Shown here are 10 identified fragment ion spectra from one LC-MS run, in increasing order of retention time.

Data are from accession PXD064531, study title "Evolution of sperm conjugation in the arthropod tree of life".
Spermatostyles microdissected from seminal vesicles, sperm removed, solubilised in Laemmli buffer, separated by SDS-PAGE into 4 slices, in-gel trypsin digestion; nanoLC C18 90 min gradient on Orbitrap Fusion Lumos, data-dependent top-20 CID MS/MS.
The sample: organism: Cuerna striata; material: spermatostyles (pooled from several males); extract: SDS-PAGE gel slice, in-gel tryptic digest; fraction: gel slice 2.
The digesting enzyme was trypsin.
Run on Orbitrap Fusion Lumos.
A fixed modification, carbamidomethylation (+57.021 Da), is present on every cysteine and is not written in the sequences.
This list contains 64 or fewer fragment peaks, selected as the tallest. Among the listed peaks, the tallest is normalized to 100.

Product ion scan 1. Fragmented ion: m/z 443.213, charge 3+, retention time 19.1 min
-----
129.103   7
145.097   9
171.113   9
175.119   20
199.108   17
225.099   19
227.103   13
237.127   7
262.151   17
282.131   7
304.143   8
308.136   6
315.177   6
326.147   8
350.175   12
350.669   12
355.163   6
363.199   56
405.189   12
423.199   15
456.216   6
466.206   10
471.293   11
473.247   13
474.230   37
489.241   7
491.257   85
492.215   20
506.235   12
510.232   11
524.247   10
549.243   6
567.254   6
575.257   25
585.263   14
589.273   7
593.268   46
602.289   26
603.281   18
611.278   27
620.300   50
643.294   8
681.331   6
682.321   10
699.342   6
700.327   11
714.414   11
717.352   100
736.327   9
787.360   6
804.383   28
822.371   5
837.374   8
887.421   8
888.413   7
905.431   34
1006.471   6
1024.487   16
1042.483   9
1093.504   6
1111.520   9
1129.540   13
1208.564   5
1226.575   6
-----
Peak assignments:
a2 171.11
y1 175.12
b2 199.11
SH internal 225.10
PE internal 227.10
y4-18^2 237.13
y2 262.15
SHT-18 internal 308.14
SHT internal 326.15
y6-18^2 350.18
y6-17^2 350.67
PEQ internal 355.16
y3 363.20
b4-18 405.19
b4 423.20
y4-18 473.25
y4-17 474.23
y4 491.26
b5-18 506.24
PSHTS internal 510.23
b5 524.25
b6-18 593.27
y5-18 602.29
b6 611.28
y5 620.30
y6-18 699.34
y6-17 700.33
y6 717.35
y7-17 787.36
y7 804.38
b8 837.37
y8-18 887.42
y8-17 888.41
y8 905.43
y9-18 1024.49
y9 1042.48
y10-18 1111.52
y11-18 1208.56
y11 1226.58
ID: TPSHTSPEQTSR
Confidence: 0.99
Chemical formula: C53H86N18O22
Matched intensity: 77%
Protein: Uncharacterized protein (g.24196, A0A1B6ELI4)
Protein positions: 63-74

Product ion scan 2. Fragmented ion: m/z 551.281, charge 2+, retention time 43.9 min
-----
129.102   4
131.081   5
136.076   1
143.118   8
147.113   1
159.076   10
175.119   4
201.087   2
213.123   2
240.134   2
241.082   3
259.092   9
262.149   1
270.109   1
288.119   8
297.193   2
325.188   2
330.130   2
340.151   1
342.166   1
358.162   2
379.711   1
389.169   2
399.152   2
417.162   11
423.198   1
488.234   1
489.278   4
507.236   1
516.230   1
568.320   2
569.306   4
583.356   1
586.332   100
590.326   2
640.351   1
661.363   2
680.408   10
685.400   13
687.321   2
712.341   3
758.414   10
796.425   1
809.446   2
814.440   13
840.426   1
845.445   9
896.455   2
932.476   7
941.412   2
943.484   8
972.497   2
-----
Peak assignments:
a2 131.08
b2 159.08
y1 175.12
AE internal 201.09
EE-18 internal 241.08
EE internal 259.09
y2 262.15
b3-18 270.11
b3 288.12
PGGI internal 325.19
AEE internal 330.13
EEV-18 internal 340.15
EEV internal 358.16
a4 389.17
b4-18 399.15
b4 417.16
a5 488.23
y5 489.28
b5 516.23
y6-18 568.32
y6-17 569.31
y6 586.33
y7 685.40
y8-18 796.43
y8 814.44
y9 943.48
ID: SAEEVPGGISR
Confidence: 0.99
Chemical formula: C45H76N14O18
Matched intensity: 72%
Protein: CCDC113/CCDC96 coiled-coil domain-containing protein (g.19390, A0A1B6FZF4)
Protein positions: 249-259

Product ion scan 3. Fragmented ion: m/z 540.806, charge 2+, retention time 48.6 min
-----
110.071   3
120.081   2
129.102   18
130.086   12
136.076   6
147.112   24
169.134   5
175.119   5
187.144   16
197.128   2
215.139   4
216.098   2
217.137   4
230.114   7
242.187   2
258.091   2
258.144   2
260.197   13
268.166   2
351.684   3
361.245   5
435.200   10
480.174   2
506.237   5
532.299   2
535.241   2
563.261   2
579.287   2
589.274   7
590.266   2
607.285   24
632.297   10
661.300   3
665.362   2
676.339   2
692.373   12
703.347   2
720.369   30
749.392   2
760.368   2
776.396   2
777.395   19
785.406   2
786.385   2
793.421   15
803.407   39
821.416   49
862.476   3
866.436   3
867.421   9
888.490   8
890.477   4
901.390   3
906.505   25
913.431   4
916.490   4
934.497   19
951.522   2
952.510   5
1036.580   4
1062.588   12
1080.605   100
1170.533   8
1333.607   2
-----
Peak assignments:
y1-18 129.10
y1-17 130.09
Y immonium 136.08
y1 147.11
TL-28 internal 187.14
TL-18 internal 197.13
TL internal 215.14
y2-18 242.19
y2 260.20
b6-18^2 351.68
y3 361.25
b3 435.20
b4 506.24
p-17^2 532.30
a5 579.29
b5-18 589.27
b5 607.29
a6 692.37
b6-17 703.35
b6 720.37
a7 793.42
b7-18 803.41
b7 821.42
a8 906.51
b8-18 916.49
b8 934.50
p 1080.61
ID: RYDATLTLK
Confidence: 0.99
Chemical formula: C48H81N13O15
Matched intensity: 75%
Protein: Sarcosine dehydrogenase, mitochondrial (g.16468, A0A1B6G339)
Protein positions: 659-667

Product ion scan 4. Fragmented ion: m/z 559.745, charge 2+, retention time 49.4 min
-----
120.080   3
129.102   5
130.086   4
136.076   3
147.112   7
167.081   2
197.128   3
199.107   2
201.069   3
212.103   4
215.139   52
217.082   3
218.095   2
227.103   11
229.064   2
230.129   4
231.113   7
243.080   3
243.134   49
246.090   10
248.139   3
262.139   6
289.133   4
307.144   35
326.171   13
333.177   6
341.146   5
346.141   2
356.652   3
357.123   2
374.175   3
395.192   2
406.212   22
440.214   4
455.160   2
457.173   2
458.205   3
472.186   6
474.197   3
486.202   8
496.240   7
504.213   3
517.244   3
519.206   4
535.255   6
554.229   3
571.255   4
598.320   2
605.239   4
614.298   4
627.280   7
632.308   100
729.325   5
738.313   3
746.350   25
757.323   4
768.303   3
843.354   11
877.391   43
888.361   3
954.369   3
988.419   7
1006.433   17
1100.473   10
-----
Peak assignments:
F immonium 120.08
y1-18 129.10
y1-17 130.09
Y immonium 136.08
y1 147.11
a2 248.14
y2 262.14
y3 333.18
b3-17 346.14
b4-18 474.20
y4 496.24
b5-18 605.24
y5 627.28
y6-18 738.31
b6-18 768.30
y7 843.35
b8-18 954.37
ID: QFSEMYADK
Confidence: 0.90
Chemical formula: C49H71N11O17S
Matched intensity: 13%
Protein: Tr-type G domain-containing protein (g.30606, A0A1B6FPH2)
Protein positions: 260-268
Probable second peptide in the scan: LEMNPEVCK (2+, m/z 560.26): b2 243.13, y2 307.14, b3 374.18, y3 406.21, y4 535.26, y5 632.31, y6 746.35, y7 877.39, y8 1006.43

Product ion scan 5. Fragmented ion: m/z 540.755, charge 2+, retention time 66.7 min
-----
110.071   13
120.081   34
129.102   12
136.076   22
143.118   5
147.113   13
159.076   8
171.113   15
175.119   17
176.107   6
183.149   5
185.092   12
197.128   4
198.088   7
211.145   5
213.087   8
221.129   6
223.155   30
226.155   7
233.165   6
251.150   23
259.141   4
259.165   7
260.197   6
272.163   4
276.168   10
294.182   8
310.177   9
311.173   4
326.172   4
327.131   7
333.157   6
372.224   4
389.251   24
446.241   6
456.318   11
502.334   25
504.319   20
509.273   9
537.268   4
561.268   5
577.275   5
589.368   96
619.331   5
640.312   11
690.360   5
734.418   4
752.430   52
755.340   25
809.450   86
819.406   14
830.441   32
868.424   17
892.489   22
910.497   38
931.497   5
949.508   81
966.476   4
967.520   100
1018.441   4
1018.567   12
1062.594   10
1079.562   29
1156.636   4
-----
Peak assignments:
y1-18 129.10
Y immonium 136.08
y1 147.11
a2 185.09
b2 213.09
y2 310.18
b3 326.17
y4 509.27
y5 640.31
y6 755.34
y7 868.42
ID: DPLDMAQYK
Confidence: 0.90
Chemical formula: C47H73N11O16S
Matched intensity: 13%
Probable second peptide in the scan: LGTGYSILTR (2+, m/z 540.81): b2 171.11, y1 175.12, b3 272.16, y2 276.17, y3 389.25, y4 502.33, y5 589.37, y6 752.43, y7 809.45, y8 910.50, y9 967.52

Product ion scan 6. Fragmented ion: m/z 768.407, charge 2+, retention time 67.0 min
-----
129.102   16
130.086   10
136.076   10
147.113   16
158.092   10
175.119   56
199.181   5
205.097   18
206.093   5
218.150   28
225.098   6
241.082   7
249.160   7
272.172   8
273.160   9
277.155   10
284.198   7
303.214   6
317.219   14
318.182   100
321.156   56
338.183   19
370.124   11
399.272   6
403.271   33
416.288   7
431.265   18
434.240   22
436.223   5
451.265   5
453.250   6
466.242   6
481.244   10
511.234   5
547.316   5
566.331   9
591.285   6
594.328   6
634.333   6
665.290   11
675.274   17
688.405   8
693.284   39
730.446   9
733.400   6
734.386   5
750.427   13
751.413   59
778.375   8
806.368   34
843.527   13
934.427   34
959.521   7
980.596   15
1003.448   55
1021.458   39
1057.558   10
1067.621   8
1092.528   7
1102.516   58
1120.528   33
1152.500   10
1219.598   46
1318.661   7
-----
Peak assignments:
y1-18 129.10
y1-17 130.09
y1 147.11
y2 218.15
SH internal 225.10
b2 241.08
y3 317.22
SHI internal 338.18
b3 370.12
y4 416.29
SHIQ internal 466.24
b9^2 511.23
a6 665.29
b6-18 675.27
b6 693.28
y7 730.45
a7 778.38
b7 806.37
y8 843.53
b8 934.43
y9 980.60
b9-18 1003.45
b9 1021.46
y10 1067.62
a10 1092.53
b10-18 1102.52
b10 1120.53
b11 1219.60
b12 1318.66
ID: [-17.0265]-QEEVSHIQSVVVAK
Confidence: 0.99
Chemical formula: C67H110N18O23
Matched intensity: 51%

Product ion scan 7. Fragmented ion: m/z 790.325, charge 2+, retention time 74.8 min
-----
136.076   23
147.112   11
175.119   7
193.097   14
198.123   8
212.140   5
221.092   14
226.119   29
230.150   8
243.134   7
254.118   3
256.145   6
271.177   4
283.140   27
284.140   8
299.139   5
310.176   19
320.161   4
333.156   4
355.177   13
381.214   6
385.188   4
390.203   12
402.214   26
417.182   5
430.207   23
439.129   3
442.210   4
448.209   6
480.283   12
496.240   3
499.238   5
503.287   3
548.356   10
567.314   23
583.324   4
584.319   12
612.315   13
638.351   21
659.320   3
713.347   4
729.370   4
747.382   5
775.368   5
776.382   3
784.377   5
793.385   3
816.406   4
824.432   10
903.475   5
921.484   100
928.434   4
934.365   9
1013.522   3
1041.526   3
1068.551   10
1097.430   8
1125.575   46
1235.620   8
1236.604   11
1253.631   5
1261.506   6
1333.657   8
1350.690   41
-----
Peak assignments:
Y immonium 136.08
y1 147.11
a2 193.10
b2 221.09
b3 320.16
y3 381.21
y4 496.24
y7 934.37
y8 1097.43
ID: GYVYYCDYDSFK
Confidence: 0.90
Chemical formula: C74H94N14O23S
Matched intensity: 13%

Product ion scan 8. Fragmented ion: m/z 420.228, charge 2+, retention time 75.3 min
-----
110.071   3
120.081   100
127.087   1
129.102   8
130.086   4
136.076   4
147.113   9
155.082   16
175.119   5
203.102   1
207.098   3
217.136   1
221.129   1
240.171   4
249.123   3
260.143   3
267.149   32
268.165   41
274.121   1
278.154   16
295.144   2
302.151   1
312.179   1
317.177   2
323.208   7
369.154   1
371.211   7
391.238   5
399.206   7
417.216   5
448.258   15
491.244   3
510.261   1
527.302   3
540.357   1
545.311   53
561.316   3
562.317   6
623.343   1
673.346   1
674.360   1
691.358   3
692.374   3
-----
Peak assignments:
F immonium 120.08
PG-28 internal 127.09
y1-18 129.10
y1-17 130.09
y1 147.11
PG internal 155.08
y2-18 260.14
a2 267.15
PGL internal 268.17
y2 278.15
b2 295.14
FPG internal 302.15
y3 391.24
PGLM internal 399.21
y4 448.26
y5 545.31
y6 692.37
ID: FFPGLMK
Confidence: 0.99
Chemical formula: C42H62N8O8S
Matched intensity: 81%
Protein: Inorganic pyrophosphatase (g.23626, A0A1B6EPR7)
Protein positions: 212-218

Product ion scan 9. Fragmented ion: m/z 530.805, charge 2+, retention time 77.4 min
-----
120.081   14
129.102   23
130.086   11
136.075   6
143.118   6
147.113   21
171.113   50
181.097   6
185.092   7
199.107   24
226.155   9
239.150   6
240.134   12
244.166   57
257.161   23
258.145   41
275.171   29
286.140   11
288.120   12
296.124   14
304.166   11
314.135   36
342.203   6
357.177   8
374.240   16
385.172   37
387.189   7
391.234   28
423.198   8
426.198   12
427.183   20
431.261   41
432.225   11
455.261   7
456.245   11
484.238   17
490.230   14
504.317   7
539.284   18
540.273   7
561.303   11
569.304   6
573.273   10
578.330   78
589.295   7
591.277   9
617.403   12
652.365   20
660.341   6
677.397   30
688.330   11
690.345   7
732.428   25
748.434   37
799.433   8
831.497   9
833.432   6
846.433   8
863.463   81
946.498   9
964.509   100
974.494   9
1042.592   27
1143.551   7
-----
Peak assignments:
F immonium 120.08
y1-18 129.10
y1-17 130.09
y1 147.11
y2-18 226.16
y2 244.17
DLI internal 342.20
y3 391.23
b4-18 426.20
b4-17 427.18
y4 504.32
b5-18 539.28
y5 617.40
b6-18 652.37
y6 732.43
b7-18 799.43
y7 831.50
ID: QTVDLIFPK
Confidence: 0.99
Chemical formula: C50H81N11O14
Matched intensity: 24%
Protein: WD repeat-containing protein 63 (g.18028, A0A1B6FJP1)
Protein positions: 523-531

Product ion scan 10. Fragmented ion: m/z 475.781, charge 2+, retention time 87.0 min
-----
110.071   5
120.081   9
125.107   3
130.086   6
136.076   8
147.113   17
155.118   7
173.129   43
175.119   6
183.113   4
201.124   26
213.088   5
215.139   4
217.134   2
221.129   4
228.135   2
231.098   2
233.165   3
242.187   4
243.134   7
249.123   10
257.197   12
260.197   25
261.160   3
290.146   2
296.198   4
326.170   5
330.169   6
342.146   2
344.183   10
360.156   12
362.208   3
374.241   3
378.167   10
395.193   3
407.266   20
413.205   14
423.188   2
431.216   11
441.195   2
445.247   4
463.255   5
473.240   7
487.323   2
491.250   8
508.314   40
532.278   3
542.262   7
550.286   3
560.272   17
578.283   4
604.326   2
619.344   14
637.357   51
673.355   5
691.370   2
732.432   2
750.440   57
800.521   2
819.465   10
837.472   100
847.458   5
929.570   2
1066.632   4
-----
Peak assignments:
F immonium 120.08
y1-17 130.09
y1 147.11
a2 173.13
b2-18 183.11
b2 201.12
ET-18 internal 213.09
IE-28 internal 215.14
TF-28 internal 221.13
ET internal 231.10
FL-28 internal 233.17
y2-18 242.19
IE internal 243.13
TF internal 249.12
y2 260.20
FL internal 261.16
b3-18 296.20
IET-18 internal 326.17
SIE internal 330.17
IET internal 344.18
ETF-18 internal 360.16
TFL internal 362.21
ETF internal 378.17
y3 407.27
SIET internal 431.22
IETF internal 491.25
y4 508.31
y5-18 619.34
y5 637.36
b6-18 673.36
b6 691.37
y6-18 732.43
y6 750.44
y7-18 819.47
y7 837.47
ID: LSIETFLK
Confidence: 0.99
Chemical formula: C45H75N9O13
Matched intensity: 80%
Protein: Calponin-homology (CH) domain-containing protein (g.31663, A0A1B6FQG1)
Protein positions: 549-556
Probable second peptide in the scan: LPFHESLLLNLK (3+, m/z 475.28): y3 374.24, y4 487.32, y7 800.52, y8 929.57, y9 1066.63